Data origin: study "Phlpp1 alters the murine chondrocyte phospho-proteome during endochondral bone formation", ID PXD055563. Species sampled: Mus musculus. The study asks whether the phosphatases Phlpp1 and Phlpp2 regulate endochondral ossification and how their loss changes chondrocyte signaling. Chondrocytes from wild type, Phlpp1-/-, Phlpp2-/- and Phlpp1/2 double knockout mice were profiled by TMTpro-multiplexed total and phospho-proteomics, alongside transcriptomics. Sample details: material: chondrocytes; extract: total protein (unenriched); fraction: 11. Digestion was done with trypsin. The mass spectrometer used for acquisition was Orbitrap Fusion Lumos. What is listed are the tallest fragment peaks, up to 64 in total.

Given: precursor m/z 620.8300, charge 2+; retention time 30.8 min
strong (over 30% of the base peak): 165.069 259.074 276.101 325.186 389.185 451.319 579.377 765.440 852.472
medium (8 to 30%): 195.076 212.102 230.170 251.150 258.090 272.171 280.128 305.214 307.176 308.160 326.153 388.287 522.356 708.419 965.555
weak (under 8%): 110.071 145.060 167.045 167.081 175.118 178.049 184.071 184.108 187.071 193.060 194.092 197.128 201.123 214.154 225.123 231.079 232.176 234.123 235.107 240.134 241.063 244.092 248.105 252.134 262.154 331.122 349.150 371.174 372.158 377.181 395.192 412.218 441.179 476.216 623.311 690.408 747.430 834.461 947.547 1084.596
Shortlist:
#1 M[+15.9949]QLSGEGAK[+304.2071] | 0.99
Modified residues: oxidation on M1 and a TMTpro tag on K9 | Chemical formula: C45[13C]7H90N12[15N]2O18S | Calculated mass: 1239.6454 Da | Precursor error: +0.1 ppm | Matched intensity: 65% | Backbone bonds with an ion: 7 of 8 | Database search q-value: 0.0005 | Protein: Mitochondrial 2-oxoglutarate/malate carrier protein (Slc25a11, Q9CR62) | Residues: 49-57 | Organism: Mus musculus | Neutral mass: 1239.645 Da | Residues the ladder does not order: M1-Q2
Interpreted peaks:
- y_1, 451.319
- y_2, 522.356
- y_3, 579.377
- y_4, 708.419
- y_5, 765.440
- y_6, 852.472
- y_7, 965.555
- b_2, 276.101
- b_3, 389.185
- b_4, 476.216
- y_4-H2O, 690.408
- y_5-H2O, 747.430
- y_6-H2O, 834.461
- y_7-H2O, 947.547
- b_2-CH4SO, 212.102
- b_2-H2O, 258.090
- b_2-NH3, 259.074
- b_3-CH4SO, 325.186
- b_3-H2O, 371.174
- b_3-NH3, 372.158
- b_4-CH4SO, 412.218
- a_2, 248.105
- internal SG, 145.060
- internal GE, 187.071
- internal LS, 201.123
- internal GEG, 244.092
- internal SGEG, 331.122
- cleaved tag, 305.214